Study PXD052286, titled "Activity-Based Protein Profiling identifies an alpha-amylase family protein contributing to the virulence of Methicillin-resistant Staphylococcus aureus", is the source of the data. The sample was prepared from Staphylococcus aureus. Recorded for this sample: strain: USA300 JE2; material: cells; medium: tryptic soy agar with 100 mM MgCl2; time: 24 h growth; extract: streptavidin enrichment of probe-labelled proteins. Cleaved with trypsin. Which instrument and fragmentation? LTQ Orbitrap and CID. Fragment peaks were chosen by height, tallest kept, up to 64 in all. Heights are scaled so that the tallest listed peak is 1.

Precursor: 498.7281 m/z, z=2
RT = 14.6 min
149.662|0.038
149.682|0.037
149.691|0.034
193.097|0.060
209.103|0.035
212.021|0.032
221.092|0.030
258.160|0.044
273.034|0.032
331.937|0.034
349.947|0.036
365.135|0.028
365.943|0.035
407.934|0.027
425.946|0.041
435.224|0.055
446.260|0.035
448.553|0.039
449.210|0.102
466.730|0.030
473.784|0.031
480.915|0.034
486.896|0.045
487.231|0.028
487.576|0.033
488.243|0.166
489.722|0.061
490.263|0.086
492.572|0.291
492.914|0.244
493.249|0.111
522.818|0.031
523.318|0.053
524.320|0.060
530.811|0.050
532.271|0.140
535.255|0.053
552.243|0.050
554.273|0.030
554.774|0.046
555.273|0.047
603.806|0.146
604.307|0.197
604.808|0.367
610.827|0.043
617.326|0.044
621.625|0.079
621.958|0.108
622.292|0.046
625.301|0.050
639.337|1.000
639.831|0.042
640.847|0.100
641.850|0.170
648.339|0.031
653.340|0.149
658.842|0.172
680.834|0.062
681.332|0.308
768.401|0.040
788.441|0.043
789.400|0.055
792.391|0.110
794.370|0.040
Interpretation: GM[+15.9949]GSLGAMEK (confidence 0.90)
Mods: oxidation on M2; Elemental formula: C39H69N11O15S2; Theoretical neutral mass: 995.4416 Da; Explained intensity: 5%; Cleavages seen: 3 of 9; Species: Staphylococcus aureus
Assigned peaks:
mz,ion
792.391,y8
489.722,precursor-H2O++
535.255,y5
648.339,y6
466.730,precursor-CH4SO++